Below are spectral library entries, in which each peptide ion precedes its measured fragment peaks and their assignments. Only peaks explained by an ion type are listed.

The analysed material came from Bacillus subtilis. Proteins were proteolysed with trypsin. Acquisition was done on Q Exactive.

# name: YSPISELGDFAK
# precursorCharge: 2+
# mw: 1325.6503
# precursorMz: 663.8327
m/z | height | label
--- | --- | ---
120.081 | 10 | Imm-F
129.102 | 11 | y1-18
130.086 | 6 | y1-17
136.075 | 32 | Imm-Y
147.113 | 14 | y1
157.096 | 2 | internal-SP-28
183.148 | 76 | internal-PI-28
185.091 | 8 | internal-SP
201.124 | 3 | y2-17
211.145 | 28 | internal-PI
218.147 | 5 | y2
223.105 | 29 | a2
233.089 | 1 | b2-18
251.103 | 12 | b2
280.165 | 2 | internal-SPI-18
298.174 | 10 | internal-SPI
320.126 | 1 | internal-GDF
330.141 | 6 | b3-18
365.215 | 12 | y3
427.219 | 6 | internal-PISE
480.244 | 2 | y4
529.775 | 2 | y10-18^2
530.272 | 4 | y10-17^2
537.268 | 14 | y5
538.783 | 51 | y10^2
548.278 | 1 | b5
582.298 | 2 | y11^2
650.355 | 19 | y6
654.829 | 2 | precursor-18^2
779.404 | 9 | y7
848.415 | 3 | y8-18
866.422 | 100 | y8
979.518 | 22 | y9
1058.554 | 1 | y10-18
1076.559 | 31 | y10
1163.586 | 3 | y11
Estimated probability: 0.99

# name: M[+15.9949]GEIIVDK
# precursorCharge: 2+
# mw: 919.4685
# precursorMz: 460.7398
m/z | height | label
--- | --- | ---
102.055 | 6 | Imm-E
129.102 | 36 | y1-18
130.086 | 25 | y1-17
141.066 | 9 | b2-64
147.113 | 48 | y1
177.069 | 12 | a2
185.166 | 4 | internal-IV-28
199.182 | 3 | internal-II-28
205.064 | 24 | b2
213.159 | 2 | internal-IV
215.139 | 8 | internal-EI-28
227.176 | 5 | internal-II
243.135 | 15 | internal-EI
244.128 | 7 | y2-18
245.113 | 3 | y2-17
262.140 | 52 | y2
270.107 | 16 | b3-64
300.156 | 7 | internal-GEI
328.186 | 2 | internal-IVD
334.108 | 24 | b3
343.198 | 3 | y3-18
356.216 | 3 | internal-EII
361.205 | 44 | y3
383.192 | 11 | b4-64
428.742 | 100 | precursor-64^2
447.195 | 8 | b4
452.223 | 15 | precursor-17^2
474.291 | 34 | y4
560.272 | 3 | b5
587.372 | 26 | y5
716.415 | 9 | y6
773.432 | 27 | y7
Estimated probability: 0.99

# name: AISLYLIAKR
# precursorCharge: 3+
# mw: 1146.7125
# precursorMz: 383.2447
m/z | height | label
--- | --- | ---
136.075 | 61 | Imm-Y
137.080 | 3 | Imm-Y isotope
157.133 | 100 | a2
173.128 | 68 | internal-IS-28
175.118 | 24 | y1
185.128 | 19 | b2
201.124 | 23 | internal-IS
244.169 | 4 | y4^2
249.159 | 25 | internal-LY-28
254.150 | 3 | b3-18
277.151 | 12 | internal-LY
300.709 | 2 | y5^2
303.212 | 3 | y2
357.219 | 4 | y3-17
364.186 | 17 | internal-SLY
374.251 | 22 | y3
482.298 | 22 | y8^2
487.332 | 58 | y4
600.409 | 41 | y5
763.490 | 49 | y6
Estimated probability: 0.99

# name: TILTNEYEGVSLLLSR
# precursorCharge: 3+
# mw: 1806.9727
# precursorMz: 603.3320
m/z | height | label
--- | --- | ---
102.055 | 10 | Imm-E
136.075 | 61 | Imm-Y
173.128 | 27 | internal-SL-28
175.118 | 22 | y1
187.144 | 81 | a2
201.123 | 6 | internal-SL
215.139 | 43 | b2
262.152 | 28 | y2
375.234 | 49 | y3
488.321 | 70 | y4
601.402 | 13 | y5
654.336 | 7 | b6-18
672.355 | 14 | b6
688.434 | 100 | y6
817.412 | 7 | b7-18
844.521 | 49 | y8
Estimated probability: 0.99

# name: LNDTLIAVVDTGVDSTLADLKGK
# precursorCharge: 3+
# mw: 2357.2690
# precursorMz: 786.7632
m/z | height | label
--- | --- | ---
129.102 | 61 | y1-18
130.086 | 14 | y1-17
143.117 | 11 | internal-AV-28
147.113 | 39 | y1
171.113 | 25 | internal-AV
185.127 | 40 | internal-IA
211.107 | 24 | b2-17
215.102 | 13 | internal-VD
215.138 | 37 | internal-TL
227.175 | 12 | internal-LI
228.132 | 90 | b2
230.077 | 21 | internal-ND
242.184 | 12 | internal-LK
284.194 | 36 | internal-IAV
330.163 | 22 | internal-DTL
331.121 | 15 | internal-NDT
343.162 | 74 | b3
426.192 | 59 | b4-18
427.179 | 50 | b4-17
443.246 | 16 | internal-DTLI
444.201 | 72 | b4
539.281 | 21 | b5-18
540.269 | 13 | b5-17
557.289 | 50 | b5
631.367 | 38 | y6
652.847 | 52 | y13^2
670.376 | 16 | b6
710.359 | 41 | y14^2
744.459 | 19 | y7
750.897 | 16 | y15-18^2
759.897 | 24 | y15^2
809.424 | 20 | y16^2
836.448 | 18 | y17-17^2
844.965 | 97 | y17^2
901.489 | 82 | y18^2
932.536 | 45 | y9
958.033 | 13 | y19^2
958.540 | 17 | y19^2 isotope
1008.552 | 20 | y20^2
1047.562 | 100 | y10
1146.606 | 40 | y11
1203.634 | 65 | y12
1304.687 | 57 | y13
1419.698 | 72 | y14
Estimated probability: 0.98